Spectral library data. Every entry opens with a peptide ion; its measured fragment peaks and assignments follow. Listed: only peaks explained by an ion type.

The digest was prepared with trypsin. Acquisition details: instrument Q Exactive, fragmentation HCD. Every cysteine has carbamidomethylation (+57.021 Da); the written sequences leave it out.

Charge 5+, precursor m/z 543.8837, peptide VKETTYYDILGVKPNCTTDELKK
129.102:100 [y1-H2O]
130.086:7 [y1-NH3]
136.076:85 [immonium Y]
147.114:12 [y1]
228.171:4 [b2]
275.209:6 [y2]
352.682:4 [b6-H2O++]
392.182:5 [YDI internal]
497.261:10 [y13+++]
517.339:4 [y4]
534.952:10 [y14+++]
559.306:6 [b5]
594.292:4 [y10-H2O++]
603.295:14 [y10++]
632.357:9 [y5]
722.376:14 [b6]
733.406:18 [y6]
745.388:25 [y13++]
801.930:20 [y14++]
834.449:6 [y7]
1000.465:21 [b8]
1113.538:5 [b9]
1205.580:31 [y10]
Probability: 0.99

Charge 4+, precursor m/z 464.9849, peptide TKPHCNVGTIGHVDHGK
110.072:26 [immonium H]
129.102:100 [y1-H2O]
130.087:4 [y1-NH3]
133.042:3 [immonium C(cam)]
147.112:3 [y1]
186.124:6 [y2-H2O]
195.090:5 [GH internal]
204.135:8 [y2]
207.125:4 [PH-CO internal]
212.139:5 [b2-H2O]
230.151:6 [b2]
235.119:19 [PH internal]
275.080:4 [CN internal]
341.193:13 [y3]
346.676:4 [y6++]
375.190:6 [y7++]
456.217:8 [y4]
501.759:5 [y10-H2O++]
510.765:6 [y10++]
510.911:13 [y14+++]
543.265:11 [y15+++]
555.289:9 [y5]
560.301:4 [y11++]
617.314:4 [y12++]
665.284:3 [PHCNVG internal]
688.333:3 [y13-H2O++]
692.346:6 [y6]
697.333:6 [y13++]
731.346:4 [y7-H2O]
738.342:3 [b6]
749.368:15 [y7]
862.456:3 [y8]
1002.504:3 [y10-H2O]
1020.511:4 [y10]
Probability: 0.99